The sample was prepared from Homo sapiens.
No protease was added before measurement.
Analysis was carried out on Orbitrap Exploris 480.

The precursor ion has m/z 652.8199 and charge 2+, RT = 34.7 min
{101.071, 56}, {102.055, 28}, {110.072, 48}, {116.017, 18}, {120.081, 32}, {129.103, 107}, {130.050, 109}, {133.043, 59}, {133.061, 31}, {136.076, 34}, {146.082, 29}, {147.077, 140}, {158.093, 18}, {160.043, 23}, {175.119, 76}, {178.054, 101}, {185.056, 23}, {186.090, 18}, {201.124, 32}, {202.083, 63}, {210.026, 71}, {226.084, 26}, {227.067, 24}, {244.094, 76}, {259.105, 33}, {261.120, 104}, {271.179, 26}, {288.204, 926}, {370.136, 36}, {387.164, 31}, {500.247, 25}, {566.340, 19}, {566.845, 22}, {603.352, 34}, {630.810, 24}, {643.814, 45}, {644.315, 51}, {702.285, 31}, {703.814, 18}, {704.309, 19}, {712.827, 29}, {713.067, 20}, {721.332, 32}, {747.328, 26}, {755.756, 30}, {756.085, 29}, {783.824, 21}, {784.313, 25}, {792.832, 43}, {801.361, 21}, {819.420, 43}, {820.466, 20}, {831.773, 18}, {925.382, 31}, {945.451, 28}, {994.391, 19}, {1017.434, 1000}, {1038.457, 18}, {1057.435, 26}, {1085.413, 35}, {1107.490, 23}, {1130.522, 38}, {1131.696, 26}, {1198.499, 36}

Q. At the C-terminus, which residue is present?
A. R, that is, arginine.

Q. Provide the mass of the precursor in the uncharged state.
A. Taking the proton mass 1.00728 off the m/z and then multiplying by 2 gives 1303.625 Da.

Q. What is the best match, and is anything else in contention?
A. [-17.0265]-QMSRSEVTDLR (0.99)

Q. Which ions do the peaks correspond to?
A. [(101.07, "Q immonium"), (102.06, "E immonium"), (158.09, "y1-NH3"), (175.12, "y1"), (201.12, "int VT"), (271.18, "y2-NH3"), (288.20, "y2"), (603.35, "y5"), (643.81, "precursor-H2O^2"), (644.32, "precursor-NH3^2"), (702.29, "b6"), (801.36, "b7"), (819.42, "y7"), (1017.43, "b9"), (1130.52, "b10")]